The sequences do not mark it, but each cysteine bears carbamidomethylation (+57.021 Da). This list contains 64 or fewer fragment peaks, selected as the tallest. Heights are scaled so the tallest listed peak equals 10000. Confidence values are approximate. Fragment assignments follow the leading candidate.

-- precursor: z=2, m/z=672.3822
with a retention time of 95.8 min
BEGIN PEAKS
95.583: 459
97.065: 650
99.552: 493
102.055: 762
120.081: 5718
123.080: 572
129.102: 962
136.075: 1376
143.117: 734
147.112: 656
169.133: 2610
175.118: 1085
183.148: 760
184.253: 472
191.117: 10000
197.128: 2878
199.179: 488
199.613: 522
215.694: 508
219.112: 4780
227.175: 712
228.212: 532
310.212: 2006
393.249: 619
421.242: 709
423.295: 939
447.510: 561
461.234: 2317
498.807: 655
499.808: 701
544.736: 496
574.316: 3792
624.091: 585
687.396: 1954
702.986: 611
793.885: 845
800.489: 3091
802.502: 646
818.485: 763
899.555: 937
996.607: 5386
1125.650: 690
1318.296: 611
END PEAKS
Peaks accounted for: 147.112 y1 +K, 461.234 y4 +GQE, 574.316 y5 +L, 687.396 y6 +I, 800.489 y7 +L, 899.555 y8 +V, 996.607 y9 +P, 498.807 y9++, 1125.650 y10 +E, 219.112 b2 +AF, 129.102 y1-H2O, 191.117 a2, 169.133 int. PV-CO, 197.128 int. PV, 199.179 int. LI-CO, 227.175 int. LI, 310.212 int. PVL, 423.295 int. PVLI, 102.055 imm. E, 120.081 imm. F
ID: AFEPVLILGQEK (99%)
Elemental formula: C63H102N14O18; Calculated mass: 1342.7497 Da; Share of listed intensity explained: 77%; Cleavages seen: 8 of 11; Order not shown by the fragments: A1-F2, G9-E11

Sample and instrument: The sample: organism: bacterioplankton community (unclassified bacteria); material: seawater, 0.2-3 µm filter fraction (free-living bacteria); setting: coastal North Sea, 1 m depth, spring phytoplankton bloom; time: sampling day 7; time of day: 9 pm (late); fraction: gel slice 20. For digestion, trypsin was used. Instrument = Q Exactive; fragmentation = HCD.